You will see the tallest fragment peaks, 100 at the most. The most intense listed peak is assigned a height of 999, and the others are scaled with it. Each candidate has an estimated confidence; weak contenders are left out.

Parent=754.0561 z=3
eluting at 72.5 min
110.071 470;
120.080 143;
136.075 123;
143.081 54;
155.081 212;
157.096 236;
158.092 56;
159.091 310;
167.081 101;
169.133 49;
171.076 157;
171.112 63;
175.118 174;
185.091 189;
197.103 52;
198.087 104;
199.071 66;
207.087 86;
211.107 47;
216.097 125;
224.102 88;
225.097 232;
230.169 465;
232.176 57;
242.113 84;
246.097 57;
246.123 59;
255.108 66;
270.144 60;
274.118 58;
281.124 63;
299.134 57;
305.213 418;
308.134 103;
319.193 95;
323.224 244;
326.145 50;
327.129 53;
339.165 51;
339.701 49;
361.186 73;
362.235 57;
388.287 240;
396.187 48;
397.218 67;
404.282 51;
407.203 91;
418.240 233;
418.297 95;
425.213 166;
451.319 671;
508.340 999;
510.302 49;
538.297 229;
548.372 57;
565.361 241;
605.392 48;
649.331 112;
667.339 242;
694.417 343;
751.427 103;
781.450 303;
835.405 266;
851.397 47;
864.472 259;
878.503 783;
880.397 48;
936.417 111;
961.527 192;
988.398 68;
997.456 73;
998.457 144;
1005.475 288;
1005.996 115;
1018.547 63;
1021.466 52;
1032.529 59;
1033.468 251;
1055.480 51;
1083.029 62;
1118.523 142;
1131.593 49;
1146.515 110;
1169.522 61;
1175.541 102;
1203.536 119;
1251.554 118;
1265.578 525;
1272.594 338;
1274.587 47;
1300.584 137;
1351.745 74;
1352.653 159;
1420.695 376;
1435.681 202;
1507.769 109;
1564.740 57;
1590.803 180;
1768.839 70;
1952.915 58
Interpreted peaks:
- y1 +K[TMTpro], 451.319
- y2 +G, 508.340
- y3 +W, 694.417
- y4 +S, 781.450
- y5 +P, 878.503
- b2 +HS, 225.097
- b3 +T, 326.145
- b4 +V, 425.213
- b5 +L, 538.297
- b6 +E, 667.339
- b9 +NTD, 997.456
- b2-H2O, 207.087
- b3-H2O, 308.134
- b4-H2O, 407.203
- b6-H2O, 649.331
- b12-H2O, 1251.554
- a2, 197.103
- a4, 397.218
- a5, 510.302
- imm(H), 110.071
- imm(W), 159.091
- cleaved tag, 305.213
Top candidate: HSTVLENTDGNTLPSWGK[TMTpro]
Reliability: 99%
Chemical formula: C92[13C]7H155N25[15N]2O33
Share of listed intensity explained: 38%
Cleavages seen: 11 of 17
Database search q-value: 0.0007
Organism: Mus musculus
Observed mass: 2259.146 Da

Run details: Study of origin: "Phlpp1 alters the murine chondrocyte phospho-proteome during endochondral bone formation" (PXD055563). The sample under study is from Mus musculus. Experimental condition: material: chondrocytes; extract: total protein (unenriched); fraction: 10. Enzyme: trypsin. The instrument used was Orbitrap Fusion Lumos.